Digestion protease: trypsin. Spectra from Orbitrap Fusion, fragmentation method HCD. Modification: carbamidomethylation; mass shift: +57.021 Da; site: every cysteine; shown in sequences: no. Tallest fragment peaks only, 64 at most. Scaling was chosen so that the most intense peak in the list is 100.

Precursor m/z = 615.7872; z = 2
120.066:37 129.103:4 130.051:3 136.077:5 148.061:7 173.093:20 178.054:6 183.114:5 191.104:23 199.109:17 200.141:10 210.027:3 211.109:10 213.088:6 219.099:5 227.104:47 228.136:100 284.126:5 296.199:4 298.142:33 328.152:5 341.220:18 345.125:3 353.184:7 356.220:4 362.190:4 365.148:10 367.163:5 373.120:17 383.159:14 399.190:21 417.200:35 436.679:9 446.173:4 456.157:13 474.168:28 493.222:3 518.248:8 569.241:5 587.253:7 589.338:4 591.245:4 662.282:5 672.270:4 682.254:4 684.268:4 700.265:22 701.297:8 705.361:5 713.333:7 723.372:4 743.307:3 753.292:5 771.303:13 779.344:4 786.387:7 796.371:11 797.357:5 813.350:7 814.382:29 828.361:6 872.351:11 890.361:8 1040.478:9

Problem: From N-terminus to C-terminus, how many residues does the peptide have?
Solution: Residues: 11.

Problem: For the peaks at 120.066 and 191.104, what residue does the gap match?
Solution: Between the peaks lies a gap of 71.038, matching alanine (A), for which the residue mass is 71.037.

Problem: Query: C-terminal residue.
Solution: T, threonine.

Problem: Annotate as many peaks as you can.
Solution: 120.066 [y1]; 191.104 [y2]; 417.200 [y4]; 518.248 [y5]; 890.361 [y8]; 228.136 [b2]; 341.220 [b3]; 713.333 [b6]; 814.382 [b7]; 1040.478 [b9]; 173.093 [y2-H2O]; 399.190 [y4-H2O]; 872.351 [y8-H2O]; 211.109 [b2-NH3]; 796.371 [b7-H2O]; 797.357 [b7-NH3]; 200.141 [a2]; 786.387 [a7]; 199.109 [internal-TP]; 213.088 [internal-PD]; 227.104 [internal-PE]; 298.142 [internal-PEA]; 328.152 [internal-TPE]; 373.120 [internal-PDC]; 474.168 [internal-PDCT]; 700.265 [internal-PDCTPE]

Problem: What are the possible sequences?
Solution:
  INLPDCTPEAT (confidence 0.99)

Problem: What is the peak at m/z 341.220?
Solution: At m/z 341.220: b3, corresponding to the first 3 residues (INL), charge 1+.

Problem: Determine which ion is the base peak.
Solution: The ion b2 accounts for m/z 228.136: the first 2 residues (IN), charge 1+.

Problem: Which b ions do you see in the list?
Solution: b2, b3, b6, b7 and b9.